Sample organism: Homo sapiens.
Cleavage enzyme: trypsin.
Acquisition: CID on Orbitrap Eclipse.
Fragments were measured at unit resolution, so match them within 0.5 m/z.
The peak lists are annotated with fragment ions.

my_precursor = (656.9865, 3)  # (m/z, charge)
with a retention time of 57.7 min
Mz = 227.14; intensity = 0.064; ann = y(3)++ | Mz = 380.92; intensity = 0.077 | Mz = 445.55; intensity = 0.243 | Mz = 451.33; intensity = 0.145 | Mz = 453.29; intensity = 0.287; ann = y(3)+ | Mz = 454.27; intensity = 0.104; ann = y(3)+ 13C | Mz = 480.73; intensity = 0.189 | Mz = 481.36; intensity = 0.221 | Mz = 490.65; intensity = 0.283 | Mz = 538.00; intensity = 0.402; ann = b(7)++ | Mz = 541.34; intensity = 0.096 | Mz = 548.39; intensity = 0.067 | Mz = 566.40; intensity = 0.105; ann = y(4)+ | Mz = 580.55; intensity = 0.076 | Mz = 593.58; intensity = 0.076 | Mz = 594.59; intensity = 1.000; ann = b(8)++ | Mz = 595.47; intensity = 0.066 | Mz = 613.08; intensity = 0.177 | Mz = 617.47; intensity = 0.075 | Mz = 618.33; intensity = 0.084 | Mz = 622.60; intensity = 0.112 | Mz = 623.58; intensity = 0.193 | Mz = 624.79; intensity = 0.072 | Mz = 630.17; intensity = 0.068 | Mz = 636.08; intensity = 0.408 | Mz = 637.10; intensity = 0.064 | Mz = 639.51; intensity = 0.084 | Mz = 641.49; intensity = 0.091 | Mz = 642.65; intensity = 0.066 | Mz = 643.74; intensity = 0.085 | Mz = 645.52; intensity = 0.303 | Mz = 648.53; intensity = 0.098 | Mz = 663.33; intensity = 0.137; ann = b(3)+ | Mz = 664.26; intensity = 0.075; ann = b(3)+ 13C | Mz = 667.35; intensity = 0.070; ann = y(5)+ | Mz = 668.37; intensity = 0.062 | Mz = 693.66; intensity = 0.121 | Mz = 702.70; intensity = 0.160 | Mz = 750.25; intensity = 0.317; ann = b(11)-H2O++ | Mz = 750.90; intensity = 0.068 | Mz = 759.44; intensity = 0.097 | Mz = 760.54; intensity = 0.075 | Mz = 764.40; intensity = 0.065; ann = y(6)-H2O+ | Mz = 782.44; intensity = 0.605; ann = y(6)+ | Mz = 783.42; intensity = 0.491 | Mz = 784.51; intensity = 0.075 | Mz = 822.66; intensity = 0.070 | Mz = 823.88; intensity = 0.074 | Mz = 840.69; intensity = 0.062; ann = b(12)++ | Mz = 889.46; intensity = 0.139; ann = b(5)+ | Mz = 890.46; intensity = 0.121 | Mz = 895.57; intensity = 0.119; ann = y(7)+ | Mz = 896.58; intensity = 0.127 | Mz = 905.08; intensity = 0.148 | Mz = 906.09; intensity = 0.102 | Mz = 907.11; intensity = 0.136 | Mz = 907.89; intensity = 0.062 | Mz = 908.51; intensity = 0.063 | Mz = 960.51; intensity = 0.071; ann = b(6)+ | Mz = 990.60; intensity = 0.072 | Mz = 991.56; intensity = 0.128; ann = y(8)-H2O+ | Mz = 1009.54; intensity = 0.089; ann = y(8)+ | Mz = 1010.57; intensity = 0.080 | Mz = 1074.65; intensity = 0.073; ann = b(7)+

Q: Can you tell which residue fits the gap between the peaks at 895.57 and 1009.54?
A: Taking the difference yields 113.97, in agreement with asparagine (N), residue mass 114.04.

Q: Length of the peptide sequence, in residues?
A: 14 residues in total.

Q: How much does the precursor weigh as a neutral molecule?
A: Neutral mass: 1967.938 Da; formula: (m/z − 1.00728) × 3.

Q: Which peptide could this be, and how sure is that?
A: (+304.21)-ENDPEANIDTIYDR - 0.99

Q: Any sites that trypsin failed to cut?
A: None present.